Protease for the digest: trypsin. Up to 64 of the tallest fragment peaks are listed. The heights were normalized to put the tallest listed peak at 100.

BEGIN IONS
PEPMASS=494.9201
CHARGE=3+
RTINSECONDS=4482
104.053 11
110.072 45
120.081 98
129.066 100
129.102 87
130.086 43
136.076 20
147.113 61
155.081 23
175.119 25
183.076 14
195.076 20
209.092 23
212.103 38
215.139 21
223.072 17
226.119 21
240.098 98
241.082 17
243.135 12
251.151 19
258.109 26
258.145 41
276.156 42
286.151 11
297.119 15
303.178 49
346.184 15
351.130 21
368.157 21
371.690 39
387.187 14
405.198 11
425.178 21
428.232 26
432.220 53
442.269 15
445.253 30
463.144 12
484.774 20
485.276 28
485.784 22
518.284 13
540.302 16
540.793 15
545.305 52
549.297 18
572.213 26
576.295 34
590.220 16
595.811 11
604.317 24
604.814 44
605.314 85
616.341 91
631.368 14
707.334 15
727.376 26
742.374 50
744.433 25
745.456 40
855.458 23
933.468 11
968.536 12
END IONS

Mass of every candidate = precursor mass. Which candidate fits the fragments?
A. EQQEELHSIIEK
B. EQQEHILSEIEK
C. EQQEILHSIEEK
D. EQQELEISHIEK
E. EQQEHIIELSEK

Choice C, EQQEILHSIEEK. Matched b and y ions per candidate: 6 for A, 8 for B, 13 for C, 8 for D and 7 for E.

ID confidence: 0.99
Fragment annotation:
240.098,b_2-H2O
129.102,y_1-H2O
605.314,y_5
147.113,y_1
742.374,y_6
110.072,immonium H
604.814,y_10-NH3 2+
130.086,y_1-NH3
276.156,y_2
258.145,y_2-H2O
371.690,y_6 2+
428.232,y_7 2+
258.109,b_2
604.317,y_10-H2O 2+
855.458,y_7
368.157,b_3-H2O
484.774,y_8 2+
549.297,y_9 2+
241.082,b_2-NH3
387.187,y_3-H2O
518.284,y_4
968.536,y_8
405.198,y_3